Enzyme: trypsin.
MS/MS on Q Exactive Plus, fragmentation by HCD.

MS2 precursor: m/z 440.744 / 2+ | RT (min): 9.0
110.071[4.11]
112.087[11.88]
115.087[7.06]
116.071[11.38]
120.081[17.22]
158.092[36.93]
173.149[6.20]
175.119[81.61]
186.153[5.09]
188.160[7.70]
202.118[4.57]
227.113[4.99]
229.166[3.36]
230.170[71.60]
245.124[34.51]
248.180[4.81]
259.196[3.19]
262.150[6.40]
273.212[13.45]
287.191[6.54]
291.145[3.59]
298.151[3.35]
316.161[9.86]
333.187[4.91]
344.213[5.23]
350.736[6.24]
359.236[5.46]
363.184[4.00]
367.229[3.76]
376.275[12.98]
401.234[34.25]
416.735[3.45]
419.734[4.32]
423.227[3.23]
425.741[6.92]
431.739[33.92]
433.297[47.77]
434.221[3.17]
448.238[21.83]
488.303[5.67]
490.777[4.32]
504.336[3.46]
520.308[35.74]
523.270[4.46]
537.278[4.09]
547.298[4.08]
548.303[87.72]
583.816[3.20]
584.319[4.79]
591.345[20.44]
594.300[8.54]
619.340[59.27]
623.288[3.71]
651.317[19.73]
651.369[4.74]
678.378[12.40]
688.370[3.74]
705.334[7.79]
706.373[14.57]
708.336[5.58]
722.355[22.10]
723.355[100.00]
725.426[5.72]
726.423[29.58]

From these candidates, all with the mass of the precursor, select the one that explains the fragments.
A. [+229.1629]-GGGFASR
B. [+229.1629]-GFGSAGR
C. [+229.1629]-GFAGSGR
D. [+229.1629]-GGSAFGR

It's A: [+229.1629]-GGGFASR.

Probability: 0.99
Peak assignments: {"y1": 175.119, "y2": 262.150, "y3": 333.187, "y5": 537.278, "y6": 594.300, "b1": 287.191, "b2": 344.213, "b3": 401.234, "b4": 548.303, "b5": 619.340, "b6": 706.373, "y1-NH3": 158.092, "y2-NH3": 245.124, "y3-NH3": 316.161, "a1": 259.196, "a4": 520.308, "a5": 591.345, "a6": 678.378, "parent-H2O^2": 431.739, "immonium R-NH3": 112.087, "immonium F": 120.081, "whole tag": 230.170}